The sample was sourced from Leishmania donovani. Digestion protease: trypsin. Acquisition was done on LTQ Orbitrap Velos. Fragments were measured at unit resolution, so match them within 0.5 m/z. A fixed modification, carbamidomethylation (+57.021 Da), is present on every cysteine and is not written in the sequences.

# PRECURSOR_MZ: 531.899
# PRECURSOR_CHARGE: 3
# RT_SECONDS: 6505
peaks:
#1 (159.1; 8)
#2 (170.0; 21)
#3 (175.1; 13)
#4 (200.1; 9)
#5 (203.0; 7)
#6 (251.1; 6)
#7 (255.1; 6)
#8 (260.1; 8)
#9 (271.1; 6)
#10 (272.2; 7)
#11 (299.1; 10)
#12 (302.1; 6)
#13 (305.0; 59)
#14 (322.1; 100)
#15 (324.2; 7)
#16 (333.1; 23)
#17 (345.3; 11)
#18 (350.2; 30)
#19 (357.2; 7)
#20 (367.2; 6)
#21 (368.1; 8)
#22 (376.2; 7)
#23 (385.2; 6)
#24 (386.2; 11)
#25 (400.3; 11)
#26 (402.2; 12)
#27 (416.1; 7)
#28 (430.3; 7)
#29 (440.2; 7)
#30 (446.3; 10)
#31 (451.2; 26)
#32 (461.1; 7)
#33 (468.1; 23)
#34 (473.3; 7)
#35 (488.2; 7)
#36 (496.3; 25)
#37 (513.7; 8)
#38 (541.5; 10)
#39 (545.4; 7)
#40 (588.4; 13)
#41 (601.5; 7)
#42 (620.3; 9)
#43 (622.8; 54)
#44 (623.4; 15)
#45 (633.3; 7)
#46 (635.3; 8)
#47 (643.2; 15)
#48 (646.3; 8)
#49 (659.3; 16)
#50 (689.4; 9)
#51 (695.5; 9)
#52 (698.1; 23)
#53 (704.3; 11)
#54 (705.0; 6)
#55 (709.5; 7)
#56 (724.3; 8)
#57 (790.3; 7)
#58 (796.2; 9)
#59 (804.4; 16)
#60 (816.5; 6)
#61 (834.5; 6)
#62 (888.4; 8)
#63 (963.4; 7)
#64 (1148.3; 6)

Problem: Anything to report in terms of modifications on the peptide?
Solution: No.

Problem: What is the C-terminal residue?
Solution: Residue: arginine (R).

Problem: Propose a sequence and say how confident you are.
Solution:
1) WYYYNDTHEFR - secure

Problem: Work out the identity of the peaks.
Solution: 175.1 = y1, 322.1 = y2, 451.2 = y3, 588.4 = y4, 689.4 = y5, 345.3 = y5^2, 804.4 = y6, 541.5 = y8^2, 622.8 = y9^2, 704.3 = y10^2, 350.2 = b2, 790.3 = b5, 695.5 = y10-H2O^2, 159.1 = W immonium

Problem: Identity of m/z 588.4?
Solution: The annotation at m/z 588.4 is y4, which stands for the last 4 residues (HEFR), charge 1+.

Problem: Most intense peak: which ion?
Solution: That peak, m/z 322.1, is y2: the last 2 residues (FR), charge 1+.

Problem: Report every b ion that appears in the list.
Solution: b2 and b5.